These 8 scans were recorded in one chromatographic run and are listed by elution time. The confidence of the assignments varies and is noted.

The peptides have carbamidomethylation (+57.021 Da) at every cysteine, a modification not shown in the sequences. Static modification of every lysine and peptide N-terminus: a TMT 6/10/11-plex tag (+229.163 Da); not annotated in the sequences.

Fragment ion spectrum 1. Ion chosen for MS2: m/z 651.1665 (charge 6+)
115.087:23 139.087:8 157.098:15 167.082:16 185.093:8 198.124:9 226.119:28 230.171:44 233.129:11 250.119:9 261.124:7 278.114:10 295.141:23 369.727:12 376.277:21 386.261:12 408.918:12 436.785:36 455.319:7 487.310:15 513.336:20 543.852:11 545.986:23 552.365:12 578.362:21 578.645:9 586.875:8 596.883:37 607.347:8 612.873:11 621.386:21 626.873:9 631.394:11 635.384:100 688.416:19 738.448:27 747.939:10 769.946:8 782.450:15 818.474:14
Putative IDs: {"AVKDTLS[+79.9663]NPQSPQPS[+79.9663]PYNS[+79.9663]PKPQHK": 0.65, "AVKDTLS[+79.9663]NPQS[+79.9663]PQPSPYNS[+79.9663]PKPQHK": 0.30}
Measured neutral mass: 3900.955 Da
Ions assigned (top candidate):
internal-SP-CO	157.10
internal-SP-H2O	167.08
internal-SP	185.09
internal-PQ-CO	198.12
internal-PQ	226.12
cleaved tag	230.17
internal-PY-CO	233.13
internal-YN-CO	250.12
internal-PY	261.12
internal-YN	278.11
y4^2	369.73
y1	376.28
b4^2	436.79
internal-PK	455.32
b5^2	487.31
y2	513.34
b6^2	543.85
b7-H3PO4^2	578.36
y10^3	578.65
y6^2	596.88
y7-H3PO4^2	631.39
b8-H3PO4^2	635.38
y8-H3PO4^2	688.42
y4	738.45
b10-H3PO4^2	747.94
y9-H3PO4^2	769.95
y10-H3PO4^2	818.47

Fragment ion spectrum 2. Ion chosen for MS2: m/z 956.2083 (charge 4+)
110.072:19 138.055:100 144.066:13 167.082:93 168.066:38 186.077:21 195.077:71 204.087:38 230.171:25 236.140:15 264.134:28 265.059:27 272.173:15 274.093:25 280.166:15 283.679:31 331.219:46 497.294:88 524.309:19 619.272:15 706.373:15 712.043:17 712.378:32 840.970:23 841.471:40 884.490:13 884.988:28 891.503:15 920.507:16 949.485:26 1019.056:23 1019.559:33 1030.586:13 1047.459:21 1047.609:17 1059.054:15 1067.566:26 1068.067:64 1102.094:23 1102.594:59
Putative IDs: {"TPS[+79.9663]PPEEPS[+79.9663]PLPS[+79.9663]PTASPNHTLAPASPAPVRPR": 0.80}
Measured neutral mass: 3820.804 Da
Ions assigned:
immonium H	110.07
cleaved tag	230.17
y2	272.17
b1	331.22
b3-H3PO4	497.29
y10^2	524.31
y16^2	840.97
y16^2 iso1	841.47
y17^2	884.49
b7-H3PO4	949.49
y20^2	1019.06
y20^2 iso1	1019.56
y10-NH3	1030.59
b7	1047.46
y10	1047.61
y22-H3PO4^2	1102.09

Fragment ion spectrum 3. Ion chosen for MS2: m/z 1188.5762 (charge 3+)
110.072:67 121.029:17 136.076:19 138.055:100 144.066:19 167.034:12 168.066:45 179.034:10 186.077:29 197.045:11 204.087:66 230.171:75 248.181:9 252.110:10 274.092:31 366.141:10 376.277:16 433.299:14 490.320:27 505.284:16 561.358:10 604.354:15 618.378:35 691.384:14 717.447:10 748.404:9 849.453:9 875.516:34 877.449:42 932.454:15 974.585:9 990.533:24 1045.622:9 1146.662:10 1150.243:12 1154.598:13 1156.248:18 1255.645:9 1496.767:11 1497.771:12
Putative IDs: {"STSVSGEIYTLEHNDGS[+79.9663]QSDTAVGTVGAGGK selected as M+1": 0.35, "STSVSGEIYTLEHNDGSQS[+79.9663]DTAVGTVGAGGK selected as M+1": 0.30, "STSVSGEIYTLEHN[+0.9840]DGS[+79.9663]QSDTAVGTVGAGGK": 0.20}
Measured neutral mass: 3562.707 Da (M+1 peak)
Ions assigned (top candidate):
immonium H	110.07
immonium Y	136.08
cleaved tag	230.17
internal-HN	252.11
y1	376.28
y2	433.30
y3	490.32
b3	505.28
y4	561.36
b4	604.35
y5	618.38
b5	691.38
y6	717.45
b6	748.40
a7	849.45
y8	875.52
b7	877.45
y9	974.59
b8	990.53
y10	1045.62
y11	1146.66
b12	1496.77
b12 iso1	1497.77

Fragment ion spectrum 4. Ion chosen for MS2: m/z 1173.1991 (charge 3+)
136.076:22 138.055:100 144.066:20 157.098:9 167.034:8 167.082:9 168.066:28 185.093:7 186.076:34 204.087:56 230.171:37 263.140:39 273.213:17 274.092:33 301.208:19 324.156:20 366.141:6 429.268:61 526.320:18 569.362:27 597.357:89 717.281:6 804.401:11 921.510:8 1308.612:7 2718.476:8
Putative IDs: {"AQPAPPELNSESEDYS[+79.9663]PSSSETVRSPNSPF selected as M+2": 0.15, "AQPAPPELNSESEDYSPSSS[+79.9663]ETVRSPNSPF selected as M+2": 0.05, "AQPAPPELNSESEDYSPSS[+79.9663]SETVRSPNSPF selected as M+2": 0.05, "AQPAPPELNSESEDYSPS[+79.9663]SSETVRSPNSPF selected as M+2": 0.05}
Measured neutral mass: 3516.575 Da (M+2 peak)
Ions assigned (top candidate):
immonium Y	136.08
cleaved tag	230.17
y2	263.14
a1	273.21
b1	301.21
internal-PPE	324.16
b2	429.27
b3	526.32
a4	569.36
b4	597.36
y7	804.40

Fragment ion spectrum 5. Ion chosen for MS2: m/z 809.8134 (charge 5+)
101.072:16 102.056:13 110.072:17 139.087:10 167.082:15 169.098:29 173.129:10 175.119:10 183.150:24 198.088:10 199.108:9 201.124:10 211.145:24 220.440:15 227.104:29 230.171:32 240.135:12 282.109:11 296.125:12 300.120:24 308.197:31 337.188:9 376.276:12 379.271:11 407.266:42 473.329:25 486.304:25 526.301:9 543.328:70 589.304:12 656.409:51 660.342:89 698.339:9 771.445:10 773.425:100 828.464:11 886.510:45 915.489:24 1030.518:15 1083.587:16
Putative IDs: {"ETEALLQSIGIS[+79.9663]PEPPLVSTPSDAGSQDSGDLGPLTR selected as M+1": 0.30, "ETEALLQSIGISPEPPLVST[+79.9663]PSDAGSQDSGDLGPLTR selected as M+1": 0.20, "ETEALLQS[+79.9663]IGISPEPPLVSTPSDAGSQDSGDLGPLTR selected as M+1": 0.15, "ETEALLQSIGISPEPPLVSTPSDAGS[+79.9663]QDSGDLGPLTR selected as M+1": 0.10}
Measured neutral mass: 4044.031 Da (M+1 peak)
Ions assigned (top candidate):
immonium Q	101.07
immonium E	102.06
internal-SI-CO	173.13
y1	175.12
internal-PL-CO	183.15
internal-TP	199.11
internal-SI	201.12
internal-PL	211.15
internal-PE	227.10
cleaved tag	230.17
internal-PSD-H2O	282.11
internal-PSD	300.12
internal-PPL	308.20
internal-PPLV	407.27
y4	486.30
y5-NH3	526.30
y5	543.33
b3	589.30
y6	656.41
b4	660.34
y7	771.45
b5	773.43
y8	828.46
b6	886.51
y9	915.49
y10	1030.52
b8-H2O	1083.59

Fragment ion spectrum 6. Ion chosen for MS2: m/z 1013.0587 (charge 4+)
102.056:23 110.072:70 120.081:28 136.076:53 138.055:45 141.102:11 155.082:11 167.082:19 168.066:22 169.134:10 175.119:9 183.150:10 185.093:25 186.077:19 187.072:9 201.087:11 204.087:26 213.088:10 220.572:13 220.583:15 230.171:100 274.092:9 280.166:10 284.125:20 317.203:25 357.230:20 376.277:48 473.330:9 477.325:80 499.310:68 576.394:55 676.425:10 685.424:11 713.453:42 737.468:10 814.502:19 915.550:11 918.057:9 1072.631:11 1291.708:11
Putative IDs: {"SLS[+79.9663]PIIGKDVLTSTYGATAETLSTSTTTHVTK selected as M+1": 0.90}
PTMs: phosphorylation on S3
Bond coverage: 8 of 31
Measured neutral mass: 4048.206 Da (M+1 peak)
Ions assigned:
immonium E	102.06
immonium H	110.07
immonium Y	136.08
internal-AE	201.09
cleaved tag	230.17
b1	317.20
y4^2	357.23
y1	376.28
y2	477.33
b3-H3PO4	499.31
y3	576.39
b9-H3PO4^2	676.43
y4	713.45
y5	814.50
y6	915.55
b17-H3PO4^2	1072.63
y10	1291.71

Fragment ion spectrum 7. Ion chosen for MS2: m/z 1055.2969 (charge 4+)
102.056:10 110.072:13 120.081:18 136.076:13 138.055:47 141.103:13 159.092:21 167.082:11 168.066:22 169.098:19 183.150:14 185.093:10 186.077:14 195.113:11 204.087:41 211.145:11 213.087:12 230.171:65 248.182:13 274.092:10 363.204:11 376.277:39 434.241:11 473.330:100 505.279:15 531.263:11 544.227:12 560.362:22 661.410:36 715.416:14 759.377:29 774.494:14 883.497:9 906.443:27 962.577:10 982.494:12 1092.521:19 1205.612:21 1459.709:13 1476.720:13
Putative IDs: {"GEDLDFWLSTT[+79.9663]PPPAAAPIPAPSTEELAASTITSPK selected as M+1": 0.40, "GEDLDFWLST[+79.9663]TPPPAAAPIPAPSTEELAASTITSPK selected as M+1": 0.15, "GEDLDFWLS[+79.9663]TTPPPAAAPIPAPSTEELAASTITSPK selected as M+1": 0.10, "GEDLDFWLSTTPPPAAAPIPAPS[+79.9663]TEELAASTITSPK selected as M+1": 0.10}
Measured neutral mass: 4217.158 Da (M+1 peak)
Ions assigned (top candidate):
immonium E	102.06
immonium F	120.08
internal-PA-CO	141.10
immonium W	159.09
internal-PS-H2O	167.08
internal-PA	169.10
internal-PI-CO	183.15
internal-PS	185.09
internal-PP	195.11
internal-PI	211.15
cleaved tag	230.17
internal-PPPA	363.20
y1	376.28
internal-PPPAA	434.24
y2	473.33
internal-PPPAAA	505.28
b3	531.26
internal-PSTEE	544.23
y3	560.36
y4	661.41
b5	759.38
y5	774.49
b6	906.44
y7	962.58
b7	1092.52
b8	1205.61
b11-H3PO4	1476.72

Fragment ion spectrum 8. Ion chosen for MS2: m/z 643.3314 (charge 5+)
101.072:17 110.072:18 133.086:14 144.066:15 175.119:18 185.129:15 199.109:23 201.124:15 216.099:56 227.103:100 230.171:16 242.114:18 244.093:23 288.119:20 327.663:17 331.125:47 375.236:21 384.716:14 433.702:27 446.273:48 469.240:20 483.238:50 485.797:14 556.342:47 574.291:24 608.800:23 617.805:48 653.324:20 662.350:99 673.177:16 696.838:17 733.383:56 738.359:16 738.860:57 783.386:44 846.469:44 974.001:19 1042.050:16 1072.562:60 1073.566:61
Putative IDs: {"TRS[+79.9663]PDVISSASTALSQDIPEIASEALSR selected as M+2": 0.75, "T[+79.9663]RSPDVISSASTALSQDIPEIASEALSR selected as M+2": 0.15}
Measured neutral mass: 3211.621 Da (M+2 peak)
Ions assigned (top candidate):
immonium Q	101.07
y1	175.12
internal-AL	185.13
internal-PE-CO	199.11
internal-IS	201.12
internal-SQ	216.10
internal-PE	227.10
cleaved tag	230.17
internal-QD	244.09
internal-ASE	288.12
b3^2	327.66
internal-SQD	331.13
y3	375.24
b5-H3PO4^2	384.72
b5^2	433.70
y4	446.27
b6^2	483.24
b3-H3PO4	556.34
b8-H2O^2	574.29
b9-H2O^2	617.81
b10-H2O^2	653.32
y6	662.35
b11-H2O^2	696.84
y7	733.38
y8	846.47
y10	1072.56
y10 iso1	1073.57

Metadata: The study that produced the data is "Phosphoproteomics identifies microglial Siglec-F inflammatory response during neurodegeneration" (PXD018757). organism=Mus musculus. Recorded for this sample: method: TMT labelled, phosphopeptide enrichment, LC-MS/MS. Peptides were produced with trypsin as the protease. Fragmentation = HCD.